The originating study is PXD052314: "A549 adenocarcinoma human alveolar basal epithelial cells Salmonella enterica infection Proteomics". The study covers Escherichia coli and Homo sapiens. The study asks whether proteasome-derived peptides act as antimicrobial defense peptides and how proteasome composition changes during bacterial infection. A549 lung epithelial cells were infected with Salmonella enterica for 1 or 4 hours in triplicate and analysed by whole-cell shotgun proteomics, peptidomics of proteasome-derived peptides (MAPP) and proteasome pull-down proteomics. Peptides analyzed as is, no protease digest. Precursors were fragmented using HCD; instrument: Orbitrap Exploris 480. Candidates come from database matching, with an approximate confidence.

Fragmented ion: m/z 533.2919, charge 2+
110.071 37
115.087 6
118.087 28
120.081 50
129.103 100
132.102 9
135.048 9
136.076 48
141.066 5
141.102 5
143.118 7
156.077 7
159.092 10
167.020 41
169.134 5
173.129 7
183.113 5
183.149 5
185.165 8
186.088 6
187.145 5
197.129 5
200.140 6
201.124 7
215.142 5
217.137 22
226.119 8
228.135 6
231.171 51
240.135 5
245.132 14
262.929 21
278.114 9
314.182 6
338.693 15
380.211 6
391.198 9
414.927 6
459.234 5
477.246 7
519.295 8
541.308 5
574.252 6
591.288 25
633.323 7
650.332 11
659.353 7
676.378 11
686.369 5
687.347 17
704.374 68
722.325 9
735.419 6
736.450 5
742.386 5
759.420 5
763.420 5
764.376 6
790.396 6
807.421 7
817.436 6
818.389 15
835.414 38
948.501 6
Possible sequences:
#1 ANKYNIMLV, 0.99
Molecular formula: C48H80N12O13S
Theoretical neutral mass: 1064.5689 Da
Explained intensity: 40%
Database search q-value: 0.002
From protein: T-complex protein 1 subunit theta (CCT8, P50990)
Position in protein: 305-313
Taxon: Homo sapiens
Stretches of unproven order: A1-N2
Peaks accounted for: 118.087 (y1), 136.076 (immonium Y), 186.088 (b2), 231.171 (y2), 314.182 (b3), 391.198 (internal YNI), 459.234 (b4-18), 477.246 (b4), 519.295 (internal KYNI), 591.288 (b5), 676.378 (a6), 686.369 (b6-18), 687.347 (b6-17), 704.374 (b6), 807.421 (a7), 818.389 (b7-17), 835.414 (b7), 948.501 (b8)